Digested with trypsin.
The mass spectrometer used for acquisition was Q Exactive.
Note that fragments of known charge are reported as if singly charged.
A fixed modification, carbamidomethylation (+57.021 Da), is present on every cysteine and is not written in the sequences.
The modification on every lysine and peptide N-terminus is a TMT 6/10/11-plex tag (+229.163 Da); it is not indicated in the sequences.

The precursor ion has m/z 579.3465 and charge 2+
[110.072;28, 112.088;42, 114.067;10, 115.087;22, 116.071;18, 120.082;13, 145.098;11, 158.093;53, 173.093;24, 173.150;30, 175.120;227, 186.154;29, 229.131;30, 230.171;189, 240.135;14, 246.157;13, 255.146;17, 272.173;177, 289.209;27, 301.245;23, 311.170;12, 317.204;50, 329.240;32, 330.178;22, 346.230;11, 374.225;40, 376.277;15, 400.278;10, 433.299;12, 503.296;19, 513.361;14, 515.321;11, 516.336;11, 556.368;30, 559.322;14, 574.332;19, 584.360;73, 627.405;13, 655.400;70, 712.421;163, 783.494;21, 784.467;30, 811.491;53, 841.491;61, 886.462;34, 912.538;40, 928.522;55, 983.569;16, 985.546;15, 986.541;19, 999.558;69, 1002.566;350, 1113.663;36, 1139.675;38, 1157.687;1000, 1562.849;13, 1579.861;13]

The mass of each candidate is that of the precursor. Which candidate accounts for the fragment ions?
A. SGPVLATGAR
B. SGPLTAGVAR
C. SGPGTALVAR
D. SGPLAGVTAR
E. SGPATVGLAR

D

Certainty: firm
Annotated peaks: y1 +R (175.12), y2 +A (246.16), y5 +GVT (503.30), y6 +A (574.33), y8 +PL (784.47), y9 +G (841.49), b1 +S (317.20), b2 +G (374.23), b4 +PL (584.36), b5 +A (655.40), b6 +G (712.42), b7 +V (811.49), b8 +T (912.54), b9 +A (983.57), y1-NH3 (158.09), y2-NH3 (229.13), y3-NH3 (330.18), a1 (289.21), a2 (346.23), a4 (556.37), a5 (627.41), a7 (783.49), prec (1157.69), imm. R-NH3 (112.09), whole tag (230.17)